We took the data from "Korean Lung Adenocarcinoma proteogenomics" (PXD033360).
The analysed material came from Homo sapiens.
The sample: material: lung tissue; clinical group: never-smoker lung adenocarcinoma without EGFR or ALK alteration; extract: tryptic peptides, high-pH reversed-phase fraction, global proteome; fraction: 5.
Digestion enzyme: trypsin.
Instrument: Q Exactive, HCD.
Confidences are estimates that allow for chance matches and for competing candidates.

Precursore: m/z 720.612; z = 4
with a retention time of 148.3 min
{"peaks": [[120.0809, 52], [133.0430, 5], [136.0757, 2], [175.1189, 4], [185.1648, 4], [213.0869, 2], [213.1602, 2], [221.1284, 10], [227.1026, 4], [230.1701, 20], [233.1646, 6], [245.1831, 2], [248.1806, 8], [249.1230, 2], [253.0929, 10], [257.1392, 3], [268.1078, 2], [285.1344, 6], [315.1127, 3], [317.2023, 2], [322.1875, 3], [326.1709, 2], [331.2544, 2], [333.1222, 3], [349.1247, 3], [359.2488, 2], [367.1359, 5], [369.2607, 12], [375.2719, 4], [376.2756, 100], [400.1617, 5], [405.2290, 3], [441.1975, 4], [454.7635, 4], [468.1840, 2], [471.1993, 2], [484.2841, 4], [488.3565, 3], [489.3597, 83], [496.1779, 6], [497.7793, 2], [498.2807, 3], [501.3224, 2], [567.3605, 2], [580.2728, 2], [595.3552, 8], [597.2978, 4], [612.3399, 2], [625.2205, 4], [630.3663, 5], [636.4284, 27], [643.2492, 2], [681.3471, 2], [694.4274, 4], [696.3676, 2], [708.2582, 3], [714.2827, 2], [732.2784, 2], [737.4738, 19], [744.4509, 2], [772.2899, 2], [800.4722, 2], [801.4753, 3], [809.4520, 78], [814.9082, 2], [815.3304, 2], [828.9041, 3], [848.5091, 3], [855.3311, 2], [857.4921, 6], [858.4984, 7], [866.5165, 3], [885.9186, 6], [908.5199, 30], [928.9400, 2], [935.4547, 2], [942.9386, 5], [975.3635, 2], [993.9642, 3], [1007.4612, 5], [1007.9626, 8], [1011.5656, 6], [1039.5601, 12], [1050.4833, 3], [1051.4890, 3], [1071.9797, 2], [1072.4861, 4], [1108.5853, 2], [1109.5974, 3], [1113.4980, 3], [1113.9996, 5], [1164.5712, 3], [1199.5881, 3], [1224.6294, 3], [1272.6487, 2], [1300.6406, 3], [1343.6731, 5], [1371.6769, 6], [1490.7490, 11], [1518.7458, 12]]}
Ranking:
1) LVRPEVDVMC[Carbamidomethyl]TAFHDNEETFLK[TMT6plex] (0.99)
Share of listed intensity explained: 83%
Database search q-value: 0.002
Residues whose order the peaks leave open: L1-V2, P4-E5
Matched peaks: 376.2756 (y1 +K[TMT6plex]), 489.3597 (y2 +L), 245.1831 (y2^2+), 636.4284 (y3 +F), 737.4738 (y4 +T), 866.5165 (y5 +E), 498.2807 (y6^2+ +E), 1109.5974 (y7 +N), 1224.6294 (y8 +D), 681.3471 (y9^2+ +H), 213.1602 (b2 +LV), 369.2607 (b3 +R), 595.3552 (b5 +PE), 694.4274 (b6 +V), 809.4520 (b7 +D), 405.2290 (b7^2+), 908.5199 (b8 +V), 454.7635 (b8^2+), 1039.5601 (b9 +M), 1199.5881 (b10 +C[Carbamidomethyl]), 1300.6406 (b11 +T), 1371.6769 (b12 +A), 1518.7458 (b13 +F), 885.9186 (b15^2+ +HD), 942.9386 (b16^2+ +N), 1007.4612 (b17^2+ +E), 1071.9797 (b18^2+ +E), 359.2488 (y1-NH3), 848.5091 (y5-H2O), 1343.6731 (y9-H2O), 1490.7490 (y10-H2O), 1113.4980 (b19-H2O^2+), 1113.9996 (b19-NH3^2+), 185.1648 (a2), 567.3605 (a5), 1011.5656 (a9), 1272.6487 (a11), 221.1284 (internal TF-CO), 227.1026 (internal PE), 249.1230 (internal TF), 253.0929 (internal HD), 257.1392 (internal FH-CO), 285.1344 (internal FH), 315.1127 (internal C[Carbamidomethyl]TA-H2O), 326.1709 (internal PEV), 333.1222 (internal C[Carbamidomethyl]TA), 367.1359 (internal HDN), 400.1617 (internal FHD), 441.1975 (internal PEVD), 471.1993 (internal AFHD), 496.1779 (internal HDNE), 120.0809 (Imm-F), 133.0430 (Imm-C(cam)), 230.1701 (whole tag), 1007.9626 (b17^2+ isotope), 1072.4861 (b18^2+ isotope)